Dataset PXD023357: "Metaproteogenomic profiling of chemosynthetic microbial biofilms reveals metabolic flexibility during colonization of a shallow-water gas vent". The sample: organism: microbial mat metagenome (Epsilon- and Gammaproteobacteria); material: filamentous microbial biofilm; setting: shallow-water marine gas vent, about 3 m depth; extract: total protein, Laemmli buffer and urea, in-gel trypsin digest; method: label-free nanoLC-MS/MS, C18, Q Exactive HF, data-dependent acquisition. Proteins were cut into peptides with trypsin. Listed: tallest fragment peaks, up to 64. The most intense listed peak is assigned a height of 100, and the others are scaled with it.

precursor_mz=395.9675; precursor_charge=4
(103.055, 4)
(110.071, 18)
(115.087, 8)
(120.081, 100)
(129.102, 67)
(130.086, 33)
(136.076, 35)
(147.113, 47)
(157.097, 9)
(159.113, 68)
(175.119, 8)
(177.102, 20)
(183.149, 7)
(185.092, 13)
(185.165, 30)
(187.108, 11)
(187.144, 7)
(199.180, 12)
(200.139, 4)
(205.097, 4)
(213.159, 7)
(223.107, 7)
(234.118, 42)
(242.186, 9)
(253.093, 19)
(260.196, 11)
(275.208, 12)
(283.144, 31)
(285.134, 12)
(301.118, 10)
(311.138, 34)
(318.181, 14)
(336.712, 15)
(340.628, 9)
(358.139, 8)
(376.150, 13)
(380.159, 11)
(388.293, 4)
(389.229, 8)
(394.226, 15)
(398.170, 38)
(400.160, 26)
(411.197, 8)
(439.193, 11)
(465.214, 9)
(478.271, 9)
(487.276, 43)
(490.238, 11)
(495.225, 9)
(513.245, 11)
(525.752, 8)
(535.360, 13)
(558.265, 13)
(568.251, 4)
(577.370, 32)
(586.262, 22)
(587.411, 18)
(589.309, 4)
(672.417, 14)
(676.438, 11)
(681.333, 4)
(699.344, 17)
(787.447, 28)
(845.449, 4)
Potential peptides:
  FYSPLSVDHFLKK [near certain, 99%]
Elemental formula: C77H113N17O19; Calculated mass: 1579.8399 Da; Explained intensity: 66%; Order taken from the database: F1-Y2, S6-V7
Peak identities: 147.113: y1+, 275.208: y2+, 388.293: y3+, 535.360: y4+, 672.417: y5+, 336.712: y5++, 787.447: y6+, 394.226: y6++, 487.276: y8++, 311.138: b2+, 398.170: b3+, 495.225: b4+, 129.102: y1-H2O+, 130.086: y1-NH3+, 478.271: y8-H2O++, 380.159: b3-H2O+, 283.144: a2+, 157.097: internal SP-CO, 159.113: internal SV-CO, 185.092: internal SP, 187.108: internal SV, 242.186: internal LK, 253.093: internal DH, 285.134: internal HF, 400.160: internal DHF, 439.193: internal SVDH, 513.245: internal DHFL, 110.071: Imm-H, 120.081: Imm-F, 136.076: Imm-Y